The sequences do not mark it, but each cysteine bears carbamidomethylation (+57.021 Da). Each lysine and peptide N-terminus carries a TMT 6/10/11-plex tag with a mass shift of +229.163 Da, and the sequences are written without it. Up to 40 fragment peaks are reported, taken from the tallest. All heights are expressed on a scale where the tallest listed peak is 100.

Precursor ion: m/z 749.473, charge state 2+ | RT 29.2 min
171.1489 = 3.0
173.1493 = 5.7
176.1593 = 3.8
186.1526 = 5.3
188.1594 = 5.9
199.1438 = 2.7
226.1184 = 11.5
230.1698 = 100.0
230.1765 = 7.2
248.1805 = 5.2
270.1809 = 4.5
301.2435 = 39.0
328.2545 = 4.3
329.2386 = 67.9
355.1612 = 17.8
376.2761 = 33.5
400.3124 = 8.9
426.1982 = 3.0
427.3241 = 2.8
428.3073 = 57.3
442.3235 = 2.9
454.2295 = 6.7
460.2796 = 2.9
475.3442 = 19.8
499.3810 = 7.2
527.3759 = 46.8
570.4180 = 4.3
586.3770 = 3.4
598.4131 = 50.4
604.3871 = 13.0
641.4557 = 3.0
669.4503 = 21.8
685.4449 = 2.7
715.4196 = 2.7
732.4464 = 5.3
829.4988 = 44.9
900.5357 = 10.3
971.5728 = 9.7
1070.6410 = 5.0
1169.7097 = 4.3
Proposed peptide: VVVAAPQEVK (confidence 99%)
Mods: only the fixed ones; Chemical formula: C63[13C]8H122N14[15N]2O18; Monoisotopic mass: 1496.9332 Da; Backbone bonds with an ion: 9 of 9; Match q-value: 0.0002; Order taken from the database: none
Interpreted peaks: 171.1489 is int. VV-CO, 199.1438 is int. VV, 226.1184 is int. PQ, 230.1698 is intact tag, 270.1809 is int. VVA, 301.2435 is a1, 329.2386 is b1, 355.1612 is int. PQE, 376.2761 is y1, 400.3124 is a2, 426.1982 is int. APQE, 428.3073 is b2, 454.2295 is int. PQEV, 475.3442 is y2, 499.3810 is a3, 527.3759 is b3, 570.4180 is a4, 586.3770 is y3-H2O, 598.4131 is b4, 604.3871 is y3, 641.4557 is a5, 669.4503 is b5, 715.4196 is y4-NH3, 732.4464 is y4, 829.4988 is y5, 900.5357 is y6, 971.5728 is y7, 1070.6410 is y8, 1169.7097 is y9

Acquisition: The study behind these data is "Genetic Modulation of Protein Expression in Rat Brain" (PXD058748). The sample was obtained from Rattus norvegicus. Sample details: material: whole brain. Cleavage enzyme: trypsin. Fragment spectra were generated by HCD and measured on Orbitrap Fusion.